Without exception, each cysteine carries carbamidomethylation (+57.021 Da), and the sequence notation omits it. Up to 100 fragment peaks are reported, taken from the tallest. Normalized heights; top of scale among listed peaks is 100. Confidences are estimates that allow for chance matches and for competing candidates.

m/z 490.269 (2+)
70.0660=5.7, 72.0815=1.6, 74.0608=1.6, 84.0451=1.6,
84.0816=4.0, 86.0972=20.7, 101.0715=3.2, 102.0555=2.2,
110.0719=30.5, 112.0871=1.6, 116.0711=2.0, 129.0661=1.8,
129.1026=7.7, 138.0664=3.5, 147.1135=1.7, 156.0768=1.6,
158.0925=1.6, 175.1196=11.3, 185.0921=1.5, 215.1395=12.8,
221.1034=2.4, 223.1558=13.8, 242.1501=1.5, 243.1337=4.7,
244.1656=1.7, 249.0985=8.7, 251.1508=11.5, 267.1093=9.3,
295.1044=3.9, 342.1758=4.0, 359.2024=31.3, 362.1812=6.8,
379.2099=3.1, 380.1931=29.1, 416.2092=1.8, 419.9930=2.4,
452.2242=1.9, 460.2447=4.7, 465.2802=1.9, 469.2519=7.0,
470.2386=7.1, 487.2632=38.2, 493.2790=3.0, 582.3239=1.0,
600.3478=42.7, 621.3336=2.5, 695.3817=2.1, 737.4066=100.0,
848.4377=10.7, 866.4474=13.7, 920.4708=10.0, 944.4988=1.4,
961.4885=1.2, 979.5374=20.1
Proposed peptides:
- IEHIQPSR | 99%
PTMs: none; Formula: C42H70N14O13; Calculated monoisotopic mass: 978.5247 Da; Bond coverage: 6 of 7; Protein: Uncharacterized protein (SMACR_05393, A0A8S8ZQY0); Protein's organism: Sordaria macrospora; Order not shown by the fragments: P6-S7
Marked peaks: 70.0660 = imm. P | 84.0451 = imm. E-H2O | 86.0972 = imm. L/I | 101.0715 = imm. Q | 102.0555 = imm. E | 110.0719 = imm. H | 112.0871 = imm. R-NH3 | 158.0925 = y1-NH3 | 175.1196 = y1 | 185.0921 = int(PS) | 215.1395 = a2 | 223.1558 = int(HI-CO) | 242.1501 = int(IQ) | 243.1337 = b2 | 249.0985 = int(EH-H2O) | 251.1508 = int(HI) | 267.1093 = int(EH) | 342.1758 = y3-NH3 | 359.2024 = y3 | 362.1812 = b3-H2O | 379.2099 = int(HIQ) | 380.1931 = b3 | 465.2802 = a4 | 469.2519 = y4-H2O | 470.2386 = y4-NH3 | 487.2632 = y4 | 493.2790 = b4 | 600.3478 = y5 | 621.3336 = b5 | 737.4066 = y6 | 848.4377 = y7-H2O | 866.4474 = y7 | 979.5374 = prec

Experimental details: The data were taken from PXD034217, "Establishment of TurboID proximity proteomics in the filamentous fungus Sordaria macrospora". Sample species: Sordaria macrospora. Sample conditions: material: mycelium; medium: Sordaria Westergaard's medium with 50 nM biotin and 40 mg/L arginine; time: 4 days growth; treatment: biotin boost 10 µM, 30 min; extract: biotin affinity purification (Strep-Tactin). The sample was digested using trypsin. Instrument | Q Exactive HF. Charge deconvolution was applied to those fragments whose charge was readable.